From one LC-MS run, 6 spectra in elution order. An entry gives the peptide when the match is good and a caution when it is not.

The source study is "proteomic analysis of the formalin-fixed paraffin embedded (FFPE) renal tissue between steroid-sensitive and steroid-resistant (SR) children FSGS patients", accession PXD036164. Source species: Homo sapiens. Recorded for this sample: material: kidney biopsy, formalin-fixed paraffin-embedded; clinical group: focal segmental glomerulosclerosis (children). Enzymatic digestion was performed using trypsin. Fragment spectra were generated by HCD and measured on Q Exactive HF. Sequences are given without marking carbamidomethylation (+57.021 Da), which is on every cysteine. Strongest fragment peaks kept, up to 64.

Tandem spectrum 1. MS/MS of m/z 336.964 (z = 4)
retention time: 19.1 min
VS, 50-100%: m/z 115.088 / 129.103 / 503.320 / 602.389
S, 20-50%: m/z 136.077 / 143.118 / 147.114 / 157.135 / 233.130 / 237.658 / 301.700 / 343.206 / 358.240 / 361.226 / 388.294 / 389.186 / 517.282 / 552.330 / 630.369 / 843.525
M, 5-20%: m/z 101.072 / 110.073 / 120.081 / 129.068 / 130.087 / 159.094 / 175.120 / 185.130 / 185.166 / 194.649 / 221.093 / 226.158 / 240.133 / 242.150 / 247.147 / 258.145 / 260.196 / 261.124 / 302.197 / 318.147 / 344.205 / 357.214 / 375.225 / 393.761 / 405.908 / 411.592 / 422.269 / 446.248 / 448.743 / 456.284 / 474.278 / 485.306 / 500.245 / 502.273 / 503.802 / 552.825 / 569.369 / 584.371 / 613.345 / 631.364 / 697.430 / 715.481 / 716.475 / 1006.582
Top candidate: LKPYGALVDK(me)VK (fair, 75%); something else (speculative, 25%)
Assigned peaks: 147.114 -> y1; 388.294 -> y3; 194.649 -> y3++; 503.320 -> y4; 602.389 -> y5; 301.700 -> y5++; 715.481 -> y6; 358.240 -> y6++; 393.761 -> y7++; 843.525 -> y8; 422.269 -> y8++; 1006.582 -> y9; 503.802 -> y9++; 552.330 -> y10++; 630.369 -> b6; 129.103 -> y1-H2O; 130.087 -> y1-NH3; 485.306 -> y4-H2O; 584.371 -> y5-H2O; 613.345 -> b6-NH3; 242.150 -> int. GAL; 318.147 -> int. PYG; 357.214 -> int. VDK(me); 389.186 -> int. PYGA; 456.284 -> int. VDK(me)V; 136.077 -> imm. Y

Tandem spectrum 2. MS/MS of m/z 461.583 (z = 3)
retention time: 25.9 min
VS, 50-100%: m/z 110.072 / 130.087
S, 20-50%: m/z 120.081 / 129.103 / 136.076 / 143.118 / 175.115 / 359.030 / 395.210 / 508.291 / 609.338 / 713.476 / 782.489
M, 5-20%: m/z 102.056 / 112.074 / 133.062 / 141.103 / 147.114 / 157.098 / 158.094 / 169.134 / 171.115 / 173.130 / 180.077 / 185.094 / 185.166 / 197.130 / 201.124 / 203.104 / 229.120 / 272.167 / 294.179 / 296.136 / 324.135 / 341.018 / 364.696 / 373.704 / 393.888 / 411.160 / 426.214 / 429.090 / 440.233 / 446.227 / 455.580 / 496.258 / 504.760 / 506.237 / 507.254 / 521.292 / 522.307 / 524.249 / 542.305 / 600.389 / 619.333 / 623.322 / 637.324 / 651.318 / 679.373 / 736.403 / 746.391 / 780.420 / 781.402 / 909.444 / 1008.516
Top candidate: (fo)-TGHSLLHTLYGR (good, 85%); something else (speculative, 15%)
Assigned peaks: 395.210 -> y3; 508.291 -> y4; 609.338 -> y5; 746.391 -> y6; 373.704 -> y6++; 324.135 -> b3; 411.160 -> b4; 524.249 -> b5; 637.324 -> b6; 158.094 -> y1-NH3; 364.696 -> y6-H2O++; 521.292 -> y9-H2O++; 506.237 -> b5-H2O; 619.333 -> b6-H2O; 102.056 -> a1; 296.136 -> a3; 455.580 -> p-H2O+++; 110.072 -> imm. H; 136.076 -> imm. Y

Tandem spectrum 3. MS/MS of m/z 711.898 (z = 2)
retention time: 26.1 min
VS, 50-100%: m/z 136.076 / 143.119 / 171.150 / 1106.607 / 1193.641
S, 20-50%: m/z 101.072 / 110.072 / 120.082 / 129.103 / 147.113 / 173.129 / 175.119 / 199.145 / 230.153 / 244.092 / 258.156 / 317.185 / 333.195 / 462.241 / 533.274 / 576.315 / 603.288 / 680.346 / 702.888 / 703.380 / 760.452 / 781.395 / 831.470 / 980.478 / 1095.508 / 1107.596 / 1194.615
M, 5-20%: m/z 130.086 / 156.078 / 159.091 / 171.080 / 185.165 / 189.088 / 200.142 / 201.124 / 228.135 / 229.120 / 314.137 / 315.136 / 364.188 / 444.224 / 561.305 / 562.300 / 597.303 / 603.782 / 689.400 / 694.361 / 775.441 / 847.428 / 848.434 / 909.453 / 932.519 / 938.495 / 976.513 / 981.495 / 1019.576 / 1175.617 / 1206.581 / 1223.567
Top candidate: SK(me)SPAYTLVWTR (good, 90%)
Assigned peaks: 175.119 -> y1; 462.241 -> y3; 561.305 -> y4; 775.441 -> y6; 938.495 -> y7; 1106.607 -> y9; 1193.641 -> y10; 230.153 -> b2; 317.185 -> b3; 258.156 -> y2-H2O; 1175.617 -> y10-H2O; 702.888 -> p-H2O++; 703.380 -> p-NH3++; 136.076 -> imm. Y; 159.091 -> imm. W

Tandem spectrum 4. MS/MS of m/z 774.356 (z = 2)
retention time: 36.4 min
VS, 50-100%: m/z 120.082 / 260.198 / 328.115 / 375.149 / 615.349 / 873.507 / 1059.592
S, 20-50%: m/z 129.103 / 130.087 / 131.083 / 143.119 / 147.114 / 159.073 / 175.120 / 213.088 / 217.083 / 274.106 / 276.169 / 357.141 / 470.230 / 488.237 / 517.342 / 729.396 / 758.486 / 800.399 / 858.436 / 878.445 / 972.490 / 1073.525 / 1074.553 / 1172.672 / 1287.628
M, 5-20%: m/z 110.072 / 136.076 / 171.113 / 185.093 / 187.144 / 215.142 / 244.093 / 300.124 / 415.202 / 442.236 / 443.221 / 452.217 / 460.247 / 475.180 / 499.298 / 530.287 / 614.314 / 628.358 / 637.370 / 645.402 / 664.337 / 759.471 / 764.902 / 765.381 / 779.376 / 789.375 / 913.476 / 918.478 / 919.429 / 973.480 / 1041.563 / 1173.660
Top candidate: (fo)-SPDFTNENPLETR (fair, 80%); something else (speculative, 20%)
Assigned peaks: 175.120 -> y1; 276.169 -> y2; 615.349 -> y5; 729.396 -> y6; 858.436 -> y7; 972.490 -> y8; 1073.525 -> y9; 213.088 -> b2; 328.115 -> b3; 475.180 -> b4; 185.093 -> a2; 300.124 -> a3; 120.082 -> imm. F

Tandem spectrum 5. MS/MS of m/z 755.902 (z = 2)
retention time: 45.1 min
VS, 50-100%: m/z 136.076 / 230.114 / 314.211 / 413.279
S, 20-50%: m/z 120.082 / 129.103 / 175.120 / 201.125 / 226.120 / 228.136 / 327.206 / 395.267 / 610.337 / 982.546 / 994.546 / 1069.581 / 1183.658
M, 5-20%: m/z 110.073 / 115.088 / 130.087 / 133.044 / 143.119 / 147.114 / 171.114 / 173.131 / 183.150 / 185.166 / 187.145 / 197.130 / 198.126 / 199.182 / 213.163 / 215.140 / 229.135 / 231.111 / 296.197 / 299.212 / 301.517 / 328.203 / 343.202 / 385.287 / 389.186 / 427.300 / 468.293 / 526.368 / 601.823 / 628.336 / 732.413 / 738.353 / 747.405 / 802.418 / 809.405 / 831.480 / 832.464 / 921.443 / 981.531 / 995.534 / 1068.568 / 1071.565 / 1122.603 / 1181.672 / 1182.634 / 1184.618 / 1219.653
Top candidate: AGYPQYVSE(me)ILEK (tentative, 45%); AGYPQYVSEILE(me)K (tentative, 45%); something else (speculative, 10%)
Assigned peaks (first sequence): 147.114 -> y1; 732.413 -> y6; 831.480 -> y7; 994.546 -> y8; 1122.603 -> y9; 1219.653 -> y10; 610.337 -> y10++; 389.186 -> b4; 129.103 -> y1-H2O; 130.087 -> y1-NH3; 601.823 -> y10-NH3++; 136.076 -> imm. Y

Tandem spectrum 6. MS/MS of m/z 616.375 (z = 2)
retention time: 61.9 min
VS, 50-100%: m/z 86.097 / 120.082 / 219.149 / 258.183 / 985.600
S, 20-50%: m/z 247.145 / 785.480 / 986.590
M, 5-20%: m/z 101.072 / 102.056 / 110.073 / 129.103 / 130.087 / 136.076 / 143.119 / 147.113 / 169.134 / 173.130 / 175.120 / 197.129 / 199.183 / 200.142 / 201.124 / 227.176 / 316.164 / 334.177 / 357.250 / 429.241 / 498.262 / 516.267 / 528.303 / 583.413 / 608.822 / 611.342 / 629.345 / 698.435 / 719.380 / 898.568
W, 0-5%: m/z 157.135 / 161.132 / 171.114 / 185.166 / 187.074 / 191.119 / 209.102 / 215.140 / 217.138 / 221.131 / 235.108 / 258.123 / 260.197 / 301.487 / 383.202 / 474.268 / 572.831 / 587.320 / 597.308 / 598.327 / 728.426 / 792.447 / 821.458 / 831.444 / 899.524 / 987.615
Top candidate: unassigned